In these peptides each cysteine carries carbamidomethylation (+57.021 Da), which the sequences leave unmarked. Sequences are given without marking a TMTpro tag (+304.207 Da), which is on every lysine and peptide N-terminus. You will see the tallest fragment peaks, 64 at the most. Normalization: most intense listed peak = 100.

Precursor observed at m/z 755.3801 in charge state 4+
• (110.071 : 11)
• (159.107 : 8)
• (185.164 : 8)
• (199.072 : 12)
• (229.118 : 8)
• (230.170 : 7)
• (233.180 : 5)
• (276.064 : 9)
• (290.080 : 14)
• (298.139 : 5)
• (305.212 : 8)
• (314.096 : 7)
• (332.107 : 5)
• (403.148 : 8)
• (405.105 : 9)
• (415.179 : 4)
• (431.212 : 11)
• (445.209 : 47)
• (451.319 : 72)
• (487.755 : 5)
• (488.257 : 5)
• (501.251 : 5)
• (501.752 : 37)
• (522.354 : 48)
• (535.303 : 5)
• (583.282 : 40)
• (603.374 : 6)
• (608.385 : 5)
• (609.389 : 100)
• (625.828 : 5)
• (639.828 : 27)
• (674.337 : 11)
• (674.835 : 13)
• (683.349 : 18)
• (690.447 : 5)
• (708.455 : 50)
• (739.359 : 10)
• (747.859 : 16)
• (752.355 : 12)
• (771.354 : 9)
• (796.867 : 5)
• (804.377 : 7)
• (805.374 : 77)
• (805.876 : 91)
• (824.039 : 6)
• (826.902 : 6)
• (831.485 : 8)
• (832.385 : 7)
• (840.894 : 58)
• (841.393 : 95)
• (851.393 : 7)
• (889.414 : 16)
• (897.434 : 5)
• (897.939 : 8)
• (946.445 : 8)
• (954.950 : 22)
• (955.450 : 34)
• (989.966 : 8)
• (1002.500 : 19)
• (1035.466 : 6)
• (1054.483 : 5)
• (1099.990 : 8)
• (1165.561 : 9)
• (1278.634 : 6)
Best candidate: TEGCHIYLSEDALDCEIVSAK
ID confidence: near certain
Cleavages seen: 16 of 20
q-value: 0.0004
Protein's organism: Homo sapiens
Observed mass: 3017.491 Da
Explained peaks:
• (110.071 : 11) = Imm-H
• (159.107 : 8) = ?
• (185.164 : 8) = ?
• (199.072 : 12) = ?
• (229.118 : 8) = int(LD)
• (230.170 : 7) = ?
• (233.180 : 5) = ?
• (276.064 : 9) = int(DC)
• (290.080 : 14) = int(CE)
• (298.139 : 5) = ?
• (305.212 : 8) = intact tag
• (314.096 : 7) = int(SED-H2O)
• (332.107 : 5) = int(SED)
• (403.148 : 8) = ?
• (405.105 : 9) = int(DCE)
• (415.179 : 4) = int(DALD)
• (431.212 : 11) = ?
• (445.209 : 47) = b5^2+
• (451.319 : 72) = y1
• (487.755 : 5) = ?
• (488.257 : 5) = ?
• (501.251 : 5) = ?
• (501.752 : 37) = b6^2+
• (522.354 : 48) = y2
• (535.303 : 5) = b2
• (583.282 : 40) = b7^2+
• (603.374 : 6) = ?
• (608.385 : 5) = ?
• (609.389 : 100) = y3
• (625.828 : 5) = ?
• (639.828 : 27) = b8^2+
• (674.337 : 11) = b9-H2O^2+
• (674.835 : 13) = b9-H2O^2+ 13C
• (683.349 : 18) = b9^2+
• (690.447 : 5) = y4-H2O
• (708.455 : 50) = y4
• (739.359 : 10) = ?
• (747.859 : 16) = b10^2+
• (752.355 : 12) = b4
• (771.354 : 9) = ?
• (796.867 : 5) = ?
• (804.377 : 7) = ?
• (805.374 : 77) = b11^2+
• (805.876 : 91) = b11^2+ 13C
• (824.039 : 6) = ?
• (826.902 : 6) = ?
• (831.485 : 8) = ?
• (832.385 : 7) = ?
• (840.894 : 58) = b12^2+
• (841.393 : 95) = b12^2+ 13C
• (851.393 : 7) = ?
• (889.414 : 16) = b5
• (897.434 : 5) = b13^2+
• (897.939 : 8) = b13^2+ 13C
• (946.445 : 8) = ?
• (954.950 : 22) = b14^2+
• (955.450 : 34) = b14^2+ 13C
• (989.966 : 8) = ?
• (1002.500 : 19) = b6
• (1035.466 : 6) = ?
• (1054.483 : 5) = ?
• (1099.990 : 8) = ?
• (1165.561 : 9) = b7
• (1278.634 : 6) = b8

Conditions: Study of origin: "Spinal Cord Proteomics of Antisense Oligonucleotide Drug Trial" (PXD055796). The analysed material came from Homo sapiens. Conditions of this sample: run type: fraction series; material: spinal cord tissue; extract: high-pH reversed-phase peptide fraction; fraction: 57. Protease for the digest: trypsin. How were the spectra acquired? On Orbitrap Astral, using HCD.